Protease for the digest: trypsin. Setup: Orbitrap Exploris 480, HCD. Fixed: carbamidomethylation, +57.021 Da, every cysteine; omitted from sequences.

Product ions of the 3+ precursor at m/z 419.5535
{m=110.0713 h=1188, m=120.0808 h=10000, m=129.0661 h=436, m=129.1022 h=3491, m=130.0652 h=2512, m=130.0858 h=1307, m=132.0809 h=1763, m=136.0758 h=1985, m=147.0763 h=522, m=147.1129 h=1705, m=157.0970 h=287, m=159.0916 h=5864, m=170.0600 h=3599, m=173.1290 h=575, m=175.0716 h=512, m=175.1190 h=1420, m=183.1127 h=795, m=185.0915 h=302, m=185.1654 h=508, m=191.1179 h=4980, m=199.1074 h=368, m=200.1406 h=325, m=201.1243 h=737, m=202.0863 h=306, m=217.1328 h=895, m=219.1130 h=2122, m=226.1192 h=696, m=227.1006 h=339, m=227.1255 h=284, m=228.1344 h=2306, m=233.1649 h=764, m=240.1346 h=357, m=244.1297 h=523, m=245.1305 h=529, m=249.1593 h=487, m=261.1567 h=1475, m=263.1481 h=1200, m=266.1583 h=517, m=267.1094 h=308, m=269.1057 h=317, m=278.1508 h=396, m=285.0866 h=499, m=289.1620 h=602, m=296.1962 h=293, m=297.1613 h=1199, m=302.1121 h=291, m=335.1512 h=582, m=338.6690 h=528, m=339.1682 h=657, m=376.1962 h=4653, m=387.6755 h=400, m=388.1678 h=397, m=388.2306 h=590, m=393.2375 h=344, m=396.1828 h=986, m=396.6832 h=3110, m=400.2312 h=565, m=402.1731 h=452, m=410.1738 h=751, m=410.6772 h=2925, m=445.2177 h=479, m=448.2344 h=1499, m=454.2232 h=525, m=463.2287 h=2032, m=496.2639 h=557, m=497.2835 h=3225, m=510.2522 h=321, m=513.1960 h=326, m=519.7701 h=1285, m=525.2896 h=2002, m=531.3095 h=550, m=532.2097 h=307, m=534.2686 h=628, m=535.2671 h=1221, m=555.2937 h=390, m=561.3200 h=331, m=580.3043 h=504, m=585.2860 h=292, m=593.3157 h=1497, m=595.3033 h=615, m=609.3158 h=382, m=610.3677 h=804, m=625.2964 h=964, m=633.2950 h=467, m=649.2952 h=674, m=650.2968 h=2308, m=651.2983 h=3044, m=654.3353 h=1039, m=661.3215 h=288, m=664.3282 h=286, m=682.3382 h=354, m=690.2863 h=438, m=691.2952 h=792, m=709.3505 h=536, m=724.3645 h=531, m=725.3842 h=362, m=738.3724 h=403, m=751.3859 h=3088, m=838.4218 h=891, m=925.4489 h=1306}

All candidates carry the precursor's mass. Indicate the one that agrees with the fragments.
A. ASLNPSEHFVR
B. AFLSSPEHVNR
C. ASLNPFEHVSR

B, namely AFLSSPEHVNR.

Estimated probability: 0.99
Fragment matches: immonium H = 110.07, immonium F = 120.08, y1 = 175.12, a2 = 191.12, b2 = 219.11, y4^2 = 263.15, y2 = 289.16, y6^2 = 376.20, y3 = 388.23, y8-H2O^2 = 454.22, y8^2 = 463.23, y9^2 = 519.77, y4 = 525.29, y5 = 654.34, y6 = 751.39, y7 = 838.42, y8 = 925.45